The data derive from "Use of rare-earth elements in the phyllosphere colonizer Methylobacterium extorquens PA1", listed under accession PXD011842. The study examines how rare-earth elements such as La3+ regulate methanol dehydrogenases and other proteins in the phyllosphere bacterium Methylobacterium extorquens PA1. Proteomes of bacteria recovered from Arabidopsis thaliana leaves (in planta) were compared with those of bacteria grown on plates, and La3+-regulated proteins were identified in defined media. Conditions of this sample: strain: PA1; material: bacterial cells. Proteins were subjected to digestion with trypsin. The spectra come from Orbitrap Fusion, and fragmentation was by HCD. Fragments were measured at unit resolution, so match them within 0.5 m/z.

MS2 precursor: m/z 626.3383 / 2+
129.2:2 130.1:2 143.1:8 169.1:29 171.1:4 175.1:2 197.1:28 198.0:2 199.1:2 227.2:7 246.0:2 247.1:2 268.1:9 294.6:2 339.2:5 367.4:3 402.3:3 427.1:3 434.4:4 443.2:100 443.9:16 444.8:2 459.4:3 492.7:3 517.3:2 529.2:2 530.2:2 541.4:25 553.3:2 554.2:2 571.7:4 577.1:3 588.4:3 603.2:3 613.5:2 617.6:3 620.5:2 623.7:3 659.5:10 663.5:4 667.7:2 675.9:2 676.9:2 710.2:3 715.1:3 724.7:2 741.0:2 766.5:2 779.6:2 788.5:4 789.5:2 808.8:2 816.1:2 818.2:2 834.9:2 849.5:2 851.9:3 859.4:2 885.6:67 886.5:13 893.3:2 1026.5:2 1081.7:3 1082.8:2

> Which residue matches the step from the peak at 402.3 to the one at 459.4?
Gap: 57.1 | Match: glycine (G) | Residue mass: 57.0

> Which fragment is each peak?
175.1 -> y1 | 402.3 -> y4 | 459.4 -> y5 | 659.5 -> y7 | 788.5 -> y8 | 885.6 -> y9 | 443.2 -> y9++ | 1081.7 -> y11 | 541.4 -> y11++ | 171.1 -> b2 | 268.1 -> b3 | 367.4 -> b4 | 143.1 -> a2 | 339.2 -> a4 | 617.6 -> precursor-H2O++ | 789.5 -> y8 iso1 | 886.5 -> y9 iso1 | 1082.8 -> y11 iso1

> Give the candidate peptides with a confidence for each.
AVPVPEEAGGVAR
Assignment confidence: 0.99

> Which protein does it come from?
AFG1 family ATPase (KEC54_04670, A0AAX3WK54), residues 276 to 288; the same sequence is also encoded elsewhere (other genes: 1).